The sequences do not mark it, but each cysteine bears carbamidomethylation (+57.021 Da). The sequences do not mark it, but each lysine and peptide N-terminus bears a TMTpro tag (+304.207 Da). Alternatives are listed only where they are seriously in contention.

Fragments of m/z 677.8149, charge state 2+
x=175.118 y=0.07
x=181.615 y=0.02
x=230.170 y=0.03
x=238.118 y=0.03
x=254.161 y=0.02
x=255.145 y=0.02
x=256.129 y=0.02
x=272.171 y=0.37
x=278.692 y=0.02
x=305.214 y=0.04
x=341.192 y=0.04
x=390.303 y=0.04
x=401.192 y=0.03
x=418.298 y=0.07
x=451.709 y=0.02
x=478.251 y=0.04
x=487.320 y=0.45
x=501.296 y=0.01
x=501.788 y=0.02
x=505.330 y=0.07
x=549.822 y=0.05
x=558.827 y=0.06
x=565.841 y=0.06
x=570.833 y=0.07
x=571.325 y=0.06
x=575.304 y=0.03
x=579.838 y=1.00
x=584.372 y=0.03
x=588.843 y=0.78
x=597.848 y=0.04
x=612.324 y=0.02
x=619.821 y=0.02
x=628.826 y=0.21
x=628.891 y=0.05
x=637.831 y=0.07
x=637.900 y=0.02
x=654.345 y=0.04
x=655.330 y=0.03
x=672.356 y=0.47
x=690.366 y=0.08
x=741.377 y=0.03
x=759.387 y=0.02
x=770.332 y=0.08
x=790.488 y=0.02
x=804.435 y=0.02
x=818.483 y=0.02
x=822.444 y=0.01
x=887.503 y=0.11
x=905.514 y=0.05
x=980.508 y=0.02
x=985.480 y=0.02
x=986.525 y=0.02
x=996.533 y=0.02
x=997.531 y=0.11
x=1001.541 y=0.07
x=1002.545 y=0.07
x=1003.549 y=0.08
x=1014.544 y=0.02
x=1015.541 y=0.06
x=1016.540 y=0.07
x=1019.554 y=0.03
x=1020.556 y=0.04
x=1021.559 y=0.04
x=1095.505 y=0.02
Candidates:
#1 LS(ph)PPHS(ph)PR (0.99)
PTMs: phosphorylation on S2 and phosphorylation on S6
Precursor mass error: -1.2 ppm
Cleavages seen: 4 of 7
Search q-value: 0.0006
Stretches of unproven order: P3-S6
Annotated peaks:
y1 175.118
y2 272.171
y6 770.332
b1 418.298
y2-H2O 254.161
y2-NH3 255.145
y3-H3PO4 341.192
y4-H3PO4 478.251
y5-H3PO4 575.304
y6-H3PO4 672.356
b2-H3PO4 487.320
b3-H3PO4 584.372
b5-H3PO4 818.483
b6-H3PO4 985.480
a1 390.303
a3 654.345
precursor-H3PO4(2+) 628.826
tag ion 305.214

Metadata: The analysed material came from Homo sapiens. Experimental condition: strain: RPE1; material: cells; tmt mix: wild type and Cdh1 mutant, barasertib and untreated. Peptides were produced with trypsin as the protease. Setup: Orbitrap Eclipse, HCD.